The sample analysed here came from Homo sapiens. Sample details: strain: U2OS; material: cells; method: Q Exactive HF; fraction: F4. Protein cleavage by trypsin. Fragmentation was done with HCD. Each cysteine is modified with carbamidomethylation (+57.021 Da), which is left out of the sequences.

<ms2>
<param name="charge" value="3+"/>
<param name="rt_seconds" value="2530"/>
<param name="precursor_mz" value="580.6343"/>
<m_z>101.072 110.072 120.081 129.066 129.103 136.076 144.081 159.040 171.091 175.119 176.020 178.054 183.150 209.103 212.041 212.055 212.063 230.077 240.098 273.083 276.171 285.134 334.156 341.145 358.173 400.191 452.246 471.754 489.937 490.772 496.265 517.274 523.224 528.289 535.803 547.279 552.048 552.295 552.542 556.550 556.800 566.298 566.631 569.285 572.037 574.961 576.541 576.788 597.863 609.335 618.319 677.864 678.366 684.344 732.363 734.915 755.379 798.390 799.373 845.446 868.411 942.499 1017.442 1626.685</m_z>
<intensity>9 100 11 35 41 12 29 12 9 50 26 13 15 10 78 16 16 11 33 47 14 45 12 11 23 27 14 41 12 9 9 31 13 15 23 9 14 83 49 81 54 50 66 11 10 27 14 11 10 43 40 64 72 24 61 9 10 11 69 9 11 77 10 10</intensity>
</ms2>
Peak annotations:
175.12	y1
517.27	y4
618.32	y5
732.36	y6
845.45	y7
942.50	y8
471.75	y8++
535.80	y9++
609.34	y10++
677.86	y11++
452.25	y11+++
489.94	y12+++
159.04	b1
273.08	b2
523.22	b4
798.39	b6
358.17	a3
574.96	p-NH3+++
110.07	imm. H
120.08	imm. F
678.37	y11++ M+1
Best candidate: [Carbamyl]-DNIHFKPINTNLDR, almost certain
Modified residues: carbamylation on the N-terminus | Elemental formula: C75H118N24O24 | Observed mass: 1738.881 Da